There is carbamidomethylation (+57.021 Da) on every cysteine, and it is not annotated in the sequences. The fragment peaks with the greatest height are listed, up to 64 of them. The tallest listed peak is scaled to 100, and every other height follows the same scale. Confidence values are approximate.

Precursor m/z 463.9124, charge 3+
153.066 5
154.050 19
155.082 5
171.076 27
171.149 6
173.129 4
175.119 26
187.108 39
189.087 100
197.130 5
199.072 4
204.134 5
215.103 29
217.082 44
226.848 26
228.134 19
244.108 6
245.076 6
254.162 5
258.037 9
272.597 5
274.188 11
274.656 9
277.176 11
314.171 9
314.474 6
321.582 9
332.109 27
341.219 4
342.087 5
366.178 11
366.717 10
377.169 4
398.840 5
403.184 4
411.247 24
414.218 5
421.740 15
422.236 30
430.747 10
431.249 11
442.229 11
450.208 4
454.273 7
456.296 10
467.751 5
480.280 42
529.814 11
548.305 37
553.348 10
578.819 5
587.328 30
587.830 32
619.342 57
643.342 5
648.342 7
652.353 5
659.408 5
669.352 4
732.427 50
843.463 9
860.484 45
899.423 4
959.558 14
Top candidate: SEDVVQLAHHVR - high
Formula: C59H96N20O19; Calculated mass: 1388.7161 Da; Intensity explained: 73%; Bonds covered: 10 of 11; Taxon: Escherichia coli; Stretches of unproven order: S1-E2
Fragment assignments:
y1 175.12
y2 274.19
y3 411.25
y4 548.31
y4++ 274.66
y5 619.34
y6 732.43
y6++ 366.72
y7 860.48
y7++ 430.75
y8 959.56
y8++ 480.28
y9++ 529.81
y10++ 587.33
b2 217.08
b3 332.11
y7-NH3 843.46
y7-NH3++ 422.24
y10-NH3++ 578.82
y11-NH3++ 643.34
b2-H2O 199.07
a2 189.09
int. DV-CO 187.11
int. DV 215.10
int. VQ 228.13
int. ED 245.08
int. DVV 314.17
int. VQL 341.22
int. DVVQ 442.23
y10++ isotope 587.83

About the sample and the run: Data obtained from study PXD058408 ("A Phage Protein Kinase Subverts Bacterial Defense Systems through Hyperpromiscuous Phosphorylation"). Origin (species): Escherichia coli. Recorded for this sample: material: cells. The peptides come from proteins digested with trypsin. MS/MS fragmentation: HCD.